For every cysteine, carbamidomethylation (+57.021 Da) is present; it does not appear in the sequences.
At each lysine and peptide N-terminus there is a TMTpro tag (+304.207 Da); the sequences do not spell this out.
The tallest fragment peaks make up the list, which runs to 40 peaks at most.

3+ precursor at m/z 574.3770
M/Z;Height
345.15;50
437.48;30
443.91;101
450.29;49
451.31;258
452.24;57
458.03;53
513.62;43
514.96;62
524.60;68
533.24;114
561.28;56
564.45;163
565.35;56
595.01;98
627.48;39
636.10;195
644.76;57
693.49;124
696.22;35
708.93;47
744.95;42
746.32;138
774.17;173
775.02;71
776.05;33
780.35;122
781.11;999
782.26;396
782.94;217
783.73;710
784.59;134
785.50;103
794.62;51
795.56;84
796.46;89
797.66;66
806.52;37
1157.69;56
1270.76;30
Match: IDRLILELK
How sure: strong
Alternative assignments: LDRLLLELK - very weak
Modified residues: only the fixed ones
Monoisotopic mass: 1720.1108 Da
Error: -0.9 ppm
Backbone bonds with an ion: 6 of 8
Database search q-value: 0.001
Explained peaks (top candidate): y1 451.31; b8(2+) 636.10; y2 564.45; y3 693.49; b2 533.24; y7(2+) 595.01; b6(2+) 514.96; y1 iso1 452.24; y2 iso1 565.35; b7 1157.69; b3(2+) 345.15; y4 806.52; b8 1270.76

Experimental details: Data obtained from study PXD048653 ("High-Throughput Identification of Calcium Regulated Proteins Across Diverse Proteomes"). Taxon: Homo sapiens. Sample conditions: strain: HEK293T; material: cell lysate, soluble fraction after heating; treatment: thermal gradient 42-62 °C (PISA); fraction: 3. Protease used: trypsin. MS/MS on Orbitrap Eclipse, fragmentation by CID. Low-resolution MS/MS; allow 0.5 m/z on fragment masses.